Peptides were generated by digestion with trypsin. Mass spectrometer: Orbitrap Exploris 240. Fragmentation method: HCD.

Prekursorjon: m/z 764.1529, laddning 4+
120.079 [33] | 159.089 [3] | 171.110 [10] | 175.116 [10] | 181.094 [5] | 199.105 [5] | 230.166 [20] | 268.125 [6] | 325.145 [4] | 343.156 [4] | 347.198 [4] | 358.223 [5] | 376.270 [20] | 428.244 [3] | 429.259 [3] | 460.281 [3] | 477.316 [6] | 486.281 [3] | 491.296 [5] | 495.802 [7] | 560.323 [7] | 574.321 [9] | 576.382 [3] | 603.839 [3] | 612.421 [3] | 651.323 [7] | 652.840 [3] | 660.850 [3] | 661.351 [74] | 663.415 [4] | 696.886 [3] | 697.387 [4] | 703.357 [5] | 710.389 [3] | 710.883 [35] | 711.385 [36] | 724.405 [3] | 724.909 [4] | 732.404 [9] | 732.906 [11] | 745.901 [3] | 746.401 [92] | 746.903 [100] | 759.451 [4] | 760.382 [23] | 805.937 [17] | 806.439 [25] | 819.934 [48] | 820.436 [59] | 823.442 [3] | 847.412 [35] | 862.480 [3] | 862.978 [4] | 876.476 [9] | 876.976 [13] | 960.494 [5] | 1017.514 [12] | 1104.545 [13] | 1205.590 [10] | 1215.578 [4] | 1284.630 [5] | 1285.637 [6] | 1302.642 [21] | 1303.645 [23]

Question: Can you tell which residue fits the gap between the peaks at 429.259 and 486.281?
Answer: Observed difference: 57.022. Matching residue: glycine (G). Residue mass: 57.021.

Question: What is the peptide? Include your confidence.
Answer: {"[TMT6plex]-QAGFK[TMT6plex]ESDVAFIPTSGLSGENLTAR": 0.99}

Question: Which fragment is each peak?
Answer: Imm-F (120.079), internal-VA (171.110), y1+ (175.116), internal-PT-H2O (181.094), internal-PT (199.105), whole tag (230.166), internal-PTSG (343.156), y3+ (347.198), b1+ (358.223), b2+ (429.259), y4+ (460.281), b3+ (486.281), b5++ (495.802), b6++ (560.323), y5+ (574.321), b7++ (603.839), b8-NH3++ (652.840), b8++ (661.351), y6+ (703.357), b9++ (710.883), b9++ isotope (711.385), b10++ (746.401), b10++ isotope (746.903), y7+ (760.382), b11++ (819.934), b11++ isotope (820.436), y8+ (847.412), b12++ (876.476), b12++ isotope (876.976), y9+ (960.494), y10+ (1017.514), y11+ (1104.545), y12+ (1205.590), y13-H2O+ (1284.630), y13-H2O+ isotope (1285.637), y13+ (1302.642), y13+ isotope (1303.645)

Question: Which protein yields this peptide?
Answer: HBS1-like protein (Hbs1l, Q69ZS7), residues 429 to 453.

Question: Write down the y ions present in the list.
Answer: y1, y3, y4, y5, y6, y7, y8, y9, y10, y11, y12 and y13.

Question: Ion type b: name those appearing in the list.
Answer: b1, b2, b3, b5, b6, b7, b8, b9, b10, b11 and b12.